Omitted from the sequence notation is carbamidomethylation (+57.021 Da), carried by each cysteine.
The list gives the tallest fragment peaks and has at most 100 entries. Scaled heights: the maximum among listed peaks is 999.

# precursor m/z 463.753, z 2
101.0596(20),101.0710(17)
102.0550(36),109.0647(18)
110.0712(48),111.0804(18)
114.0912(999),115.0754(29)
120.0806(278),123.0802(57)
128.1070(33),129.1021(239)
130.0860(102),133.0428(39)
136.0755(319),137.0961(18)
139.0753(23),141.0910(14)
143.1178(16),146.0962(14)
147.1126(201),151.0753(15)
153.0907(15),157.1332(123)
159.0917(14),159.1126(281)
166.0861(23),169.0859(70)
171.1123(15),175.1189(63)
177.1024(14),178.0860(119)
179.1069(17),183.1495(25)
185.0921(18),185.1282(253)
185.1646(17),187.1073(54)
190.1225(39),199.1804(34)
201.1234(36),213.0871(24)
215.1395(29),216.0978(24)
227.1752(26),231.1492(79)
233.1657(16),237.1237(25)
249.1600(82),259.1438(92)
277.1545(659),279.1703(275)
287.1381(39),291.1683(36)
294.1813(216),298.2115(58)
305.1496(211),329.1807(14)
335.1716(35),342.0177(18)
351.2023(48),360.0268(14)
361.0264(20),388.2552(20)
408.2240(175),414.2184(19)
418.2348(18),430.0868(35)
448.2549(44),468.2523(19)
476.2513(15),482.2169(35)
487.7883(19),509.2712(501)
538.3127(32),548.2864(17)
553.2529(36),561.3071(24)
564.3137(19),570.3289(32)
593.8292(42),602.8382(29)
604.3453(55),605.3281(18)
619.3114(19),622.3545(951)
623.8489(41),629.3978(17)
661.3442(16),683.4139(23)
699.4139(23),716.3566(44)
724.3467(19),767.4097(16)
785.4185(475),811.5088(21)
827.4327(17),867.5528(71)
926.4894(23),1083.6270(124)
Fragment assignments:
147.1126: y(1) +K
294.1813: y(2) +F
351.2023: y(3) +G
408.2240: y(4) +G
509.2712: y(5) +T
622.3545: y(6) +L
785.4185: y(7) +Y
305.1496: b(2) +[+42.0106]-VY
418.2348: b(3) +L
129.1021: y(1)-18
130.0860: y(1)-17
604.3453: y(6)-18
605.3281: y(6)-17
767.4097: y(7)-18
287.1381: b(2)-18
114.0912: a(1)
277.1545: a(2)
215.1395: internal LT
216.0978: internal TGG
329.1807: internal LTGG
120.0806: immonium F
136.0755: immonium Y
Candidate: [+42.0106]-VYLTGGFK
Chance of being right: 0.70
Other possibilities: another sequence or form (prob. 0.30)

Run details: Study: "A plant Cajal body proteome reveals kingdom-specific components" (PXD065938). The biological material was derived from Nicotiana benthamiana. Experimental condition: material: leaf nuclear fractions and isolated Cajal bodies; extract: fluorescence-activated sorted nuclei and particles, crosslink reversed; method: label-free, Orbitrap Exploris 480, top20 HCD; pooled peak list. Protease: trypsin. These are deconvoluted peaks, so an ion of higher charge, the precursor included, can appear at its 1+ m/z.